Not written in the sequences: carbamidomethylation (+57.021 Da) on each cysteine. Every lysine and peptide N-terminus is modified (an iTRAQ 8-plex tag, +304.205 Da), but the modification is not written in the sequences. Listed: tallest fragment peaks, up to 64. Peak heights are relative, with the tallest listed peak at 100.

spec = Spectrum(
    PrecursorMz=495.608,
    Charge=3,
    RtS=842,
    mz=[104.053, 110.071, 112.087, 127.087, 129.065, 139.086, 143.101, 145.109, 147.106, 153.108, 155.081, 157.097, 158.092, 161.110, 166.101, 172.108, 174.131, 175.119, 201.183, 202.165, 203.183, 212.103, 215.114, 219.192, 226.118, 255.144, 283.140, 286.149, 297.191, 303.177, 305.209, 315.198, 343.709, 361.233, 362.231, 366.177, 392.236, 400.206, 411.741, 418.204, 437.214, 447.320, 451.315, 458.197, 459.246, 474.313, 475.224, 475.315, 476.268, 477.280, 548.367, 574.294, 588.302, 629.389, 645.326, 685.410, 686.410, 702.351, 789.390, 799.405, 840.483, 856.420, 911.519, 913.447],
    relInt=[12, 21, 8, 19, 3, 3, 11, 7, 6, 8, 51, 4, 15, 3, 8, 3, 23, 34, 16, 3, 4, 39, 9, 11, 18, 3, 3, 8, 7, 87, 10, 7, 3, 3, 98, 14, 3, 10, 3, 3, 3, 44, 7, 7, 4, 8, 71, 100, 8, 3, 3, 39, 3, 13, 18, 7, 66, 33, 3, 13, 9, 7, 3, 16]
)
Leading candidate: GLPGGPGAVGDAGR
Probability: 99%
Not ruled out: nothing close
Mods: only the fixed ones | Formula: C56[13C]7H105N20[15N]O20 | Matched intensity: 80% | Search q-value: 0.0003 | Source protein: Collagen type I alpha 2 (COLlA2, E2IPR2) | Residues: 873-886 | Protein's organism: Ctenopharyngodon idella | Observed mass: 1483.802 Da | Order taken from the database: A12-G13
Labelled peaks: 475.315 is b2 | 362.231 is b1 | 303.177 is y3 | 475.224 is y5 | 686.410 is b5 | 155.081 is PG internal | 447.320 is a2 | 574.294 is y6 | 212.103 is PGG internal | 175.119 is y1 | 702.351 is y8 | 127.087 is PG-CO internal | 226.118 is PGA internal | 645.326 is y7 | 913.447 is y11 | 158.092 is y1-NH3 | 366.177 is PGGPG internal | 799.405 is y9 | 629.389 is b4 | 305.209 is intact tag | 400.206 is y9^2 | 215.114 is y2-NH3 | 840.483 is b7 | 286.149 is y3-NH3 | 112.087 is immonium R-NH3 | 856.420 is y10 | 458.197 is y5-NH3 | 157.097 is VG internal | 418.204 is y4 | 283.140 is GPGA internal | 911.519 is b8 | 129.065 is GA internal | 437.214 is PGGPGA internal

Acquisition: The digest was prepared with trypsin. MS used: Q Exactive.